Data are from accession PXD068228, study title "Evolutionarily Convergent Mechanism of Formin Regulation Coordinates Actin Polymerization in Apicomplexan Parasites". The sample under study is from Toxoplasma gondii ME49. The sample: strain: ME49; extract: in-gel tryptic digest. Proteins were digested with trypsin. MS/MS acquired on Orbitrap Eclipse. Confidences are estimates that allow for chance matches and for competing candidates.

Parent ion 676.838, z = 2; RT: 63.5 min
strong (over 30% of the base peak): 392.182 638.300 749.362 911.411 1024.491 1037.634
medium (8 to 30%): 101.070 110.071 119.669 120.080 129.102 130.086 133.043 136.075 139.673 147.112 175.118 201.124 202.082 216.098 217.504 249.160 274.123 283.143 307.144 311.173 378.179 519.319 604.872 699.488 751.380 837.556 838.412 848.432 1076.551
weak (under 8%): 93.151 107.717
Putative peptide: ISQIC(+57.02)IPYAC(+57.02)K
Assignment confidence: confident, 99%
PTMs: carbamidomethylation on C5 and carbamidomethylation on C10 | Formula: C59H97N15O17S2 | Bond coverage: 8 of 10 | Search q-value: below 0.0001 | Protein: DNA-directed RNA polymerase subunit beta (TGME49_258210, A0A125YPG6) | Observed mass: 1351.661 Da
Assigned peaks: 147.11: y1, 307.14: y2, 378.18: y3, 638.30: y5, 751.38: y6, 911.41: y7, 1024.49: y8, 201.12: b2, 129.10: y1-H2O, 130.09: y1-NH3, 311.17: b3-H2O, 216.10: internal SQ, 274.12: internal IC(+57.02), 101.07: imm(Q), 133.04: imm(C(cam)), 136.08: imm(Y)